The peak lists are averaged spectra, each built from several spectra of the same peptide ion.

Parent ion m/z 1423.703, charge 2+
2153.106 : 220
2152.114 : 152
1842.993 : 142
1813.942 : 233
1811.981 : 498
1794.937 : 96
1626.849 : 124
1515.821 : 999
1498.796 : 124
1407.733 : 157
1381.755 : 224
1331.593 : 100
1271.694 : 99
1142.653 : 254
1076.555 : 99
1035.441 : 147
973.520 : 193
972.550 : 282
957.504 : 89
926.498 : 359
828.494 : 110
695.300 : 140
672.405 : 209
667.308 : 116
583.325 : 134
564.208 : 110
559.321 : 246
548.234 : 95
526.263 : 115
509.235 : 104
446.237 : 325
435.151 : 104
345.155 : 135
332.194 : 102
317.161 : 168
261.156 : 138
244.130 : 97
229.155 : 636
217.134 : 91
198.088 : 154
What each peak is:
- y2+, 261.16
- y3+, 332.19
- y4+, 446.24
- y5+, 559.32
- y6+, 672.41
- y8+, 828.49
- y10+, 972.55
- y12+, 1142.65
- y13+, 1271.69
- y15+, 1515.82
- y18+, 1811.98
- y21+, 2152.11
- y21++, 1076.56
- b6+, 695.30
- b9+, 1035.44
- b12+, 1331.59
- y2-NH3+, 244.13
- y15-NH3+, 1498.80
- y16-NH3+, 1626.85
- y18-NH3+, 1794.94
- b5-H2O+, 564.21
- a6+, 667.31
- internal FGDD, 435.15
- internal PDQPA, 509.24
- y21+ isotope, 2153.11
Putative peptide: FFGDDLPDQPAQPFEGLGSGVIINANK
Match confidence: strong, 90%
Alternatives: none close
Elemental formula: C129H192N32O41
Monoisotopic mass: 2845.3923 Da
Matched intensity: 63%
Cleavages seen: 12 of 26

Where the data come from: Biological source: Escherichia coli. Fragmentation: HCD.